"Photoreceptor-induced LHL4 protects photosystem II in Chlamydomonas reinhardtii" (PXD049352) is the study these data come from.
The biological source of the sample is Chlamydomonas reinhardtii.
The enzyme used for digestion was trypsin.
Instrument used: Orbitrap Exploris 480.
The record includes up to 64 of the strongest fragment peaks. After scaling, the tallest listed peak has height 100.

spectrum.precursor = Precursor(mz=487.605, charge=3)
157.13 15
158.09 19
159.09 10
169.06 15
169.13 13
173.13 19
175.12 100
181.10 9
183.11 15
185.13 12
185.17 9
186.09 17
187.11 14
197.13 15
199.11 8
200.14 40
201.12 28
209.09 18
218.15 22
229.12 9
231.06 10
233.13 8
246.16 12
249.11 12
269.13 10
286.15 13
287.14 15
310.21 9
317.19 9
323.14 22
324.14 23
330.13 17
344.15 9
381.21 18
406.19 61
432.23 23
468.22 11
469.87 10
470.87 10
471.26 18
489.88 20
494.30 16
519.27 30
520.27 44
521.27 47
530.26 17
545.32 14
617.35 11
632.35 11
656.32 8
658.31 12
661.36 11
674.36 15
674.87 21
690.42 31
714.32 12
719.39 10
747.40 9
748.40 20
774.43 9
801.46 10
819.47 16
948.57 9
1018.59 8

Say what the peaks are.
y2 (218.15); y3 (381.21); y4 (494.30); y6 (690.42); y7 (819.47); y9 (1018.59); y12²⁺ (674.36); b2 (229.12); b3 (344.15); y2-H2O (200.14); y7-H2O (801.46); a2 (201.12); y12²⁺ M+1 (674.87)

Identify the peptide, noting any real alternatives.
{"IDDVAKEPVLYAK": 0.99}

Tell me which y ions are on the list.
y2, y3, y4, y6, y7, y9 and y12.

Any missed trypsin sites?
Missed cleavages: 1; C-terminal to K6.

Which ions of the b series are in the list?
b2 and b3.